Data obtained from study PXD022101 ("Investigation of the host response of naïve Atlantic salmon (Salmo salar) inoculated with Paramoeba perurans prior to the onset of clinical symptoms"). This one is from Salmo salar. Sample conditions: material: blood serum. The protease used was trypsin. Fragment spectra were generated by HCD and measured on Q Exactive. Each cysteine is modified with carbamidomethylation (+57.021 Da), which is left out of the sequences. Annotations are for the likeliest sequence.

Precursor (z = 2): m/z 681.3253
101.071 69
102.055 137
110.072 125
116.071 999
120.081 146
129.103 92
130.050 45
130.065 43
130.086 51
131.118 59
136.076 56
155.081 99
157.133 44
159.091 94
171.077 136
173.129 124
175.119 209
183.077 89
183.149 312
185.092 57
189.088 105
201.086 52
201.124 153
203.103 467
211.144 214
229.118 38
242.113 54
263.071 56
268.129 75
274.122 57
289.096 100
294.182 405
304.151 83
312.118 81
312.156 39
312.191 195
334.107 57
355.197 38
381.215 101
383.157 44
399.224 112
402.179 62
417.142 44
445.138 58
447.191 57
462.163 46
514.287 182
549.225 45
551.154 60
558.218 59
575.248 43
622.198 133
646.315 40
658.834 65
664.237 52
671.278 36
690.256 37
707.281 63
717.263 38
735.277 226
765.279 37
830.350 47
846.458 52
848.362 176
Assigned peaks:
- 101.071: Imm-Q
- 116.071: y1
- 185.092: y2-H2O
- 203.103: y2
- 274.122: b2
- 294.182: internal PIT-H2O
- 304.151: y3
- 312.191: internal PIT
- 334.107: internal M(ox)DA
- 399.224: y4-H2O
- 402.179: b3
- 447.191: internal M(ox)DAI
- 462.163: internal QM(ox)DA
- 514.287: y5
- 549.225: b4
- 664.237: b5
- 671.278: b6-CH4SO
- 707.281: a6
- 717.263: b6-H2O
- 735.277: b6
- 830.350: b7-H2O
- 848.362: b7
Proposed peptide: ICQM(ox)DAIPITSP, 0.99
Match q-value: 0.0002
Precursor neutral mass: 1360.636 Da
Residues whose order the peaks leave open: I1-C2, P8-I9